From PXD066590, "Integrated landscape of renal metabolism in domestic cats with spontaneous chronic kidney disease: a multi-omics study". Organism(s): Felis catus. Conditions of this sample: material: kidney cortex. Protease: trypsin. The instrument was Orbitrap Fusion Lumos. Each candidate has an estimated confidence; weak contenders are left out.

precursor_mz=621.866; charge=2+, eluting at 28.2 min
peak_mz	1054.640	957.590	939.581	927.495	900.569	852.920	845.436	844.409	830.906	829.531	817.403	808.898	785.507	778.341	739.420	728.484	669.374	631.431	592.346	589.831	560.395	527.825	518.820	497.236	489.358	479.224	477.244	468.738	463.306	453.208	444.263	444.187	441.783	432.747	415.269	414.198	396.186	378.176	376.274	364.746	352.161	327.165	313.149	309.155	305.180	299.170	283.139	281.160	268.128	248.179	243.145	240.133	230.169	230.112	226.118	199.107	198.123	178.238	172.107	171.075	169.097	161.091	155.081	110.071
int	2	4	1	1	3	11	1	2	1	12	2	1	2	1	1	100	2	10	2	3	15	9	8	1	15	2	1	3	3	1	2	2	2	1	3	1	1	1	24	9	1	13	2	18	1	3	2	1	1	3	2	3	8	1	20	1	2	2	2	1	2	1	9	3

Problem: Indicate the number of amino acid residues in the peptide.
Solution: A total of 11 residues.

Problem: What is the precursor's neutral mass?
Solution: 1241.717 Da, found by subtracting 1.00728 from the m/z and multiplying the difference by 2.

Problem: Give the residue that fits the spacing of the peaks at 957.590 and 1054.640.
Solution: Subtraction gives 97.050, which matches the residue mass of proline (P) (97.053).

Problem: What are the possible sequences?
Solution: TSPGATPAAIK[+229.1629]
P(correct): 0.99

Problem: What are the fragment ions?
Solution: PG internal 155.081 | a2 161.091 | PA internal 169.097 | b2-H2O 171.075 | TP internal 199.107 | PGA internal 226.118 | GAT internal 230.112 | intact tag 230.169 | PAA internal 240.133 | b3-H2O 268.128 | SPGA internal 313.149 | PGAT internal 327.165 | y5 2+ 364.746 | y1 376.274 | b5-H2O 396.186 | b5 414.198 | y6 2+ 415.269 | y7-H2O 2+ 441.783 | y2 489.358 | b6-H2O 497.236 | y9-H2O 2+ 518.820 | y9 2+ 527.825 | y3 560.395 | y4 631.431 | y5 728.484 | y6 829.531 | y7 900.569 | y8-H2O 939.581 | y8 957.590 | y9 1054.640

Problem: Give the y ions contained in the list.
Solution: y1, y2, y3, y4, y5, y6, y7, y8 and y9.

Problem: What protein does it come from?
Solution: Gelsolin-like domain-containing protein (CAPG, A0ABI7W0S4), residues 157 to 167.

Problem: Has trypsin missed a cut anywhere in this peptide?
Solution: No, none.

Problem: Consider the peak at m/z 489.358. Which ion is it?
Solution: m/z 489.358 is identified as y2, representing the last 2 residues (IK), charge 1+.